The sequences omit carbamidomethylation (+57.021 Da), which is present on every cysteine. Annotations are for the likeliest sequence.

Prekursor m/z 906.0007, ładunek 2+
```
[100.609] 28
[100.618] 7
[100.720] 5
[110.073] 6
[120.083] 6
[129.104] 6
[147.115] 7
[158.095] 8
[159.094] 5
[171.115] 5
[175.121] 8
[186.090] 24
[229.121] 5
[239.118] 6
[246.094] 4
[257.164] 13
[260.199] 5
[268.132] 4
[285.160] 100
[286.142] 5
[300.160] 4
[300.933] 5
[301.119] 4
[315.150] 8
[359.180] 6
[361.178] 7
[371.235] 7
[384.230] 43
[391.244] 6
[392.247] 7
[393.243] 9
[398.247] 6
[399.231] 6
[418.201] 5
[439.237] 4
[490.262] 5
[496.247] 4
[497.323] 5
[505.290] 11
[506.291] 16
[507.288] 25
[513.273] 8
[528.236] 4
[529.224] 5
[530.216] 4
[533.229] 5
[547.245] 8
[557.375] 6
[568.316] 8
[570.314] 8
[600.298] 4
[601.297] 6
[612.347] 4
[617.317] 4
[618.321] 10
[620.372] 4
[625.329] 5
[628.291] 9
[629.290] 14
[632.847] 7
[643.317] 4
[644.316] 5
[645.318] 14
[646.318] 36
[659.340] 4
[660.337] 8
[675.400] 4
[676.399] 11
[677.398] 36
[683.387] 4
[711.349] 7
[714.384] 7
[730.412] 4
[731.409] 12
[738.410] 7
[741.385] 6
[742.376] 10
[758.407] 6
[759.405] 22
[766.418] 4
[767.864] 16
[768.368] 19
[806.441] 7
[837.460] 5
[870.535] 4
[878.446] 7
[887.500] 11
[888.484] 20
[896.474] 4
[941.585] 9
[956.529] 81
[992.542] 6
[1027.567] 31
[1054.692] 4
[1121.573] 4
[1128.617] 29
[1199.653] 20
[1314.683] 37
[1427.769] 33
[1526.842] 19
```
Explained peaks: 158.095 a2, 171.115 int AV, 175.121 y1, 186.090 b2, 229.121 int ID, 257.164 a3, 268.132 b3-17, 285.160 b3, 300.160 int IDA, 384.230 b4, 399.231 int VIDA, 612.347 b6, 683.387 b7, 714.384 y13^2+, 766.418 b8-18, 837.460 b9-18, 956.529 y8, 1027.567 y9, 1128.617 y10, 1199.653 y11, 1314.683 y12, 1427.769 y13, 1526.842 y14
Suggested sequence: NAVVIDATAPNEQSLLR
Estimated probability: 0.99
Close rivals: none
Mods: none
Formula: C77H131N23O27
Theoretical neutral mass: 1809.9585 Da
Bond coverage: 9 of 16
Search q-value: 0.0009
Stretches of unproven order: N1-A2, P10-L16

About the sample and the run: Conditions of this sample: material: bacterial cells; medium: meat simulation medium; time: exponential growth phase. Proteolytic enzyme: trypsin. The peptide ions were fragmented by HCD; the mass spectrometer was Q Exactive HF-X.